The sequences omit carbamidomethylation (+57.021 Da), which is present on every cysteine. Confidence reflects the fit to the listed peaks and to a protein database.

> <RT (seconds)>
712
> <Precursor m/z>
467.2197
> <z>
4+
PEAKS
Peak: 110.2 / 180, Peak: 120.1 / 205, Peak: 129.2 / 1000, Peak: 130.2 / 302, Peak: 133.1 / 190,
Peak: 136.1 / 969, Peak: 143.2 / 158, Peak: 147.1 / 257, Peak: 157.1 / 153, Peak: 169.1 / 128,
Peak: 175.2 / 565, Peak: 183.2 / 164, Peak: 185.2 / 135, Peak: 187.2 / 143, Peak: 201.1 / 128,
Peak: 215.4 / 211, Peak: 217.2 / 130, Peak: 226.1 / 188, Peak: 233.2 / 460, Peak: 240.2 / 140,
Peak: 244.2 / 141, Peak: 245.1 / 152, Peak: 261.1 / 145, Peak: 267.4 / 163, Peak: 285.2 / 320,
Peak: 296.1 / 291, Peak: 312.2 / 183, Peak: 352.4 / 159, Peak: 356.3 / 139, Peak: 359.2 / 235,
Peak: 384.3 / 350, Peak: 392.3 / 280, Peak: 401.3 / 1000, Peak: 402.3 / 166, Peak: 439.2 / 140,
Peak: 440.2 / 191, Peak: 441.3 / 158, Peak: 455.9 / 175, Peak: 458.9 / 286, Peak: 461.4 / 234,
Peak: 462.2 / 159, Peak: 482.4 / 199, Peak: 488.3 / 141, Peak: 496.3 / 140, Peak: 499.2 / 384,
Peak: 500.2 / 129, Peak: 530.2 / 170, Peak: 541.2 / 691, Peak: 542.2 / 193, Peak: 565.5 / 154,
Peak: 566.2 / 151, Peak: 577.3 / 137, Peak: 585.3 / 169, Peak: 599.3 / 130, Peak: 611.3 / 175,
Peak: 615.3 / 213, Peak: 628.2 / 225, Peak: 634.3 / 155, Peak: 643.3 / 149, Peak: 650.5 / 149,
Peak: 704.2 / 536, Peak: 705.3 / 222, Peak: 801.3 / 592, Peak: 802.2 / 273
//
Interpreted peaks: 136.1 Y immonium, 143.2 b3^2, 175.2 y1, 285.2 b3, 312.2 y2, 384.3 b4, 401.3 y6^2, 440.2 y3, 499.2 b5, 500.2 b5+i, 541.2 y4, 542.2 y4+i, 628.2 b6, 704.2 y5, 705.3 y5+i, 801.3 y6, 802.2 y6+i
Matches:
* KGVVDENCYPYTQHR - 99%
Modified residues: only the fixed ones | Chemical formula: C80H120N24O26S | Calculated mass: 1864.8526 Da | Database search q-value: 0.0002 | Protein: RE01730p (Swim, Q7JWQ7) | Protein positions: 268-282 | Species: Drosophila melanogaster | Residues whose order the peaks leave open: K1-V3, N7-Y9

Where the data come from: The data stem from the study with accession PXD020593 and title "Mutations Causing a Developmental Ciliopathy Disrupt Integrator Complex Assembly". The study covers Drosophila melanogaster and Homo sapiens. Sample conditions: strain: S2. The protease here was trypsin. The mass spectrometer was Orbitrap Fusion. Fragment tolerance: 0.5 m/z.